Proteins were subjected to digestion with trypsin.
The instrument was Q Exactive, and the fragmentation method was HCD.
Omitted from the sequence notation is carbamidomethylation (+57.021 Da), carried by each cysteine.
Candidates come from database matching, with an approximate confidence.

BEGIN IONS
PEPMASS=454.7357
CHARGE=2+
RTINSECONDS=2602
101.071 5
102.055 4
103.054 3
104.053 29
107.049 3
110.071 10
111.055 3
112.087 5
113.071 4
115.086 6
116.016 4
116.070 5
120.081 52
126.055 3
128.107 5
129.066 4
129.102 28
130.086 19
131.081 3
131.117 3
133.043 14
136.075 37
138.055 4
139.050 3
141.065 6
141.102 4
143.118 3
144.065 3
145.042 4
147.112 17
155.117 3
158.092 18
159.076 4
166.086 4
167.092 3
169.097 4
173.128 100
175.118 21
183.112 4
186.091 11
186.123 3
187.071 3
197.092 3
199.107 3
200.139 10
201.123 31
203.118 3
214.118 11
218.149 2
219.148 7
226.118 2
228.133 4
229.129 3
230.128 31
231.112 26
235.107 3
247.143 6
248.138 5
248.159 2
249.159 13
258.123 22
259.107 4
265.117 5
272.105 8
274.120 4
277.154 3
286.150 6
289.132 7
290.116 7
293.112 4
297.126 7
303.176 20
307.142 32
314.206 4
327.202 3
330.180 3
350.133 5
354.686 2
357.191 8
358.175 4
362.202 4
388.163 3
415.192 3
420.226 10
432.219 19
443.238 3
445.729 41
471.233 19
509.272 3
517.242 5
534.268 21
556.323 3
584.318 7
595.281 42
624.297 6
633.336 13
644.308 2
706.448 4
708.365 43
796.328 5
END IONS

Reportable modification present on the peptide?
Negative.

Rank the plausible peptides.
QFVNICK
Assignment confidence: 99%
Lower-ranked matches: none

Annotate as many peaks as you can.
y1	147.11
y2	307.14
y3	420.23
y4	534.27
y5	633.34
y1-H2O	129.10
y1-NH3	130.09
y2-H2O	289.13
y2-NH3	290.12
y4-NH3	517.24
b2-H2O	258.12
b2-NH3	259.11
b3-H2O	357.19
b3-NH3	358.18
b4-H2O	471.23
b5-H2O	584.32
a1	101.07
a2	248.14
precursor-H2O++	445.73
int(VNI)	327.20
int(NIC)	388.16
F immonium	120.08
C(cam) immonium	133.04

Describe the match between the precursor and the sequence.
The theoretical m/z is 454.7366, which gives an error of -1.9 ppm.